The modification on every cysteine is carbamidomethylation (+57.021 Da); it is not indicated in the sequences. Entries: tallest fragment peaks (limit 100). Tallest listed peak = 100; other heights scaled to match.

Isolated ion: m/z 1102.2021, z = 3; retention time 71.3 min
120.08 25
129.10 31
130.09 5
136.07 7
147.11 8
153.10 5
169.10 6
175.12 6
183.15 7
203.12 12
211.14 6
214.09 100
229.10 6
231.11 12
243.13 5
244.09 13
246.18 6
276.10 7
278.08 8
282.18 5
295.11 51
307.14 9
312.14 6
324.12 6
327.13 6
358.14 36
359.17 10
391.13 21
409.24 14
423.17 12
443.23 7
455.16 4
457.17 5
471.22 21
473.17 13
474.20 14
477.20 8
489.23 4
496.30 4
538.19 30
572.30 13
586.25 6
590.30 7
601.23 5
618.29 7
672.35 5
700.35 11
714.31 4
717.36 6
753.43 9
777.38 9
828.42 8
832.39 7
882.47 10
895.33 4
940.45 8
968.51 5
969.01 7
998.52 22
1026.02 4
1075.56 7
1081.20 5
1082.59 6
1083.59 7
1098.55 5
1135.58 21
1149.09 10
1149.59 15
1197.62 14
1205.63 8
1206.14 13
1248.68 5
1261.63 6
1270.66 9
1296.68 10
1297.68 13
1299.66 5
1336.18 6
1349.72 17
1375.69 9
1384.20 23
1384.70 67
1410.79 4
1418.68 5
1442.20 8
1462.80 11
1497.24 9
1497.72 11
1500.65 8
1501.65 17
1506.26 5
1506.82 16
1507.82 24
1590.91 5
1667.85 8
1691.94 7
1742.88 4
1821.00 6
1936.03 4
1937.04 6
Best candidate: FM(ox)QDPMEIFVDDETKLTLHGLQQYYVK (prob. 99%)
Mods: oxidation on M2
Chemical formula: C150H226N34O46S2
Calculated mass: 3303.5832 Da
Error: +0.4 ppm
Explained intensity: 54%
Observed mass: 3303.584 Da
What each peak is:
ion	m/z
y23++ 13C	1384.70
b2	295.11
PME internal	358.14
y1-H2O	129.10
b4	538.19
immonium F	120.08
y23++	1384.20
y8	998.52
y9	1135.58
PMEI internal	471.22
M(ox)QD internal	391.13
y11	1349.72
y19++ 13C	1149.59
b4-CH4SO	474.20
y3	409.24
y20++ 13C	1206.14
y4	572.30
DPME internal	473.17
b3	423.17
b2-CH4SO	231.11
y12	1462.80
y19++	1149.09
b3-CH4SO	359.17
y23-NH3++	1375.69
y6	828.42
y1	147.11
FVDD internal	477.20
y20++	1205.63
PMEIF internal	618.29
immonium Y	136.07
y18++	1075.56
y14	1691.94
y16++ 13C	969.01
y2	246.18
y21-NH3++	1261.63
PMEIFV internal	717.36
y10	1248.68
y16++	968.51
y1-NH3	130.09
b7	895.33
y17++	1026.02

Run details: The sample originates from Homo sapiens. Conditions of this sample: clinical group: histologically normal; time: fetal; material: heart; extract: basic reversed-phase peptide fractionation; method: basic reversed-phase fractionation, LTQ Orbitrap Elite; fraction: 18. Proteins were digested with trypsin. Method used for fragmentation: HCD.